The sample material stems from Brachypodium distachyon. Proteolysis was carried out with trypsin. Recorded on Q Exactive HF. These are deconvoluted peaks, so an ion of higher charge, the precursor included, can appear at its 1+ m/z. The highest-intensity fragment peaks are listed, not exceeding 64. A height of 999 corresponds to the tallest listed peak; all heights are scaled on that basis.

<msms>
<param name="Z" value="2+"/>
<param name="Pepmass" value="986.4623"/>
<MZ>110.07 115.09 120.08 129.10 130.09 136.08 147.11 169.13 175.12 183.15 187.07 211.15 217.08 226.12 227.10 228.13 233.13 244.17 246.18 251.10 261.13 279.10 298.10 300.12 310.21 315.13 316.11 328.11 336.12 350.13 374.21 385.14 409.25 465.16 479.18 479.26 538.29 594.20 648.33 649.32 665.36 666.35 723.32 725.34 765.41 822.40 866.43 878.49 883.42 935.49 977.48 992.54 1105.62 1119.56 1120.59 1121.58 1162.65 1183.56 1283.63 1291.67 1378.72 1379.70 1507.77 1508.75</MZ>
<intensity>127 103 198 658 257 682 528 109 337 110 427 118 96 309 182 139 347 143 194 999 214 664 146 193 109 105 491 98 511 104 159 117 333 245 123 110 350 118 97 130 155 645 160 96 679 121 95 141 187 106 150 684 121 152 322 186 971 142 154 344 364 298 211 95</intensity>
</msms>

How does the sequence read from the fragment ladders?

In neutral form, the 2+ precursor at m/z 986.4623 has a mass of 1970.910 Da.

Start at 19.018 (water plus a proton) and follow the y series from the C-terminus:
y1 147.11: +128.09 = K
y2 246.18: +99.07 = V
y3 409.25: +163.07 = Y
y4 538.29: +129.04 = E
y5 666.35: +128.06 = Q
y6 765.41: +99.06 = V
y7 878.49: +113.08 = L/I
y8 992.54: +114.05 = N
y9 1105.62: +113.08 = L/I
y10 1162.65: +57.03 = G
y12 1378.72: +216.07 = a mass that would fit D + T, or E + S
y13 1507.77: +129.05 = E
How far from the last y ion to MH+? 464.15 = an unassigned stretch

The b series is read from the N-terminus and starts from a proton (1.007):
b2 279.10: +278.09 = a mass that would fit D + Y, or F + M, or M + M(+15.99)
b3 336.12: +57.02 = G
b4 465.16: +129.04 = E
b5 594.20: +129.04 = E

That gives <278.09>GEE<216.07>GLNLVQEYVK; these steps do not settle the rest. L stands for leucine or isoleucine, which have the same mass.

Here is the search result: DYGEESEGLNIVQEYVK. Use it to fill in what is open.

278.09 Da is DY, whose residues add up to 278.090.
216.07 Da is SE, whose residues add up to 216.075.
Total: 1970.911 Da calculated, 1970.910 Da from the precursor.

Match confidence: 0.99
Peak identities:
mz,ion
129.10,y1-H2O+
130.09,y1-NH3+
136.08,imm. Y
147.11,y1+
187.07,int(GE)
217.08,int(ES)
228.13,int(LN)
246.18,y2+
251.10,a2+
279.10,b2+
316.11,int(GEE)
336.12,b3+
350.13,int(YGE)
409.25,y3+
465.16,b4+
479.18,int(YGEE)
538.29,y4+
594.20,b5+
648.33,y5-H2O+
649.32,y5-NH3+
666.35,y5+
765.41,y6+
878.49,y7+
992.54,y8+
1105.62,y9+
1162.65,y10+
1291.67,y11+
1378.72,y12+
1507.77,y13+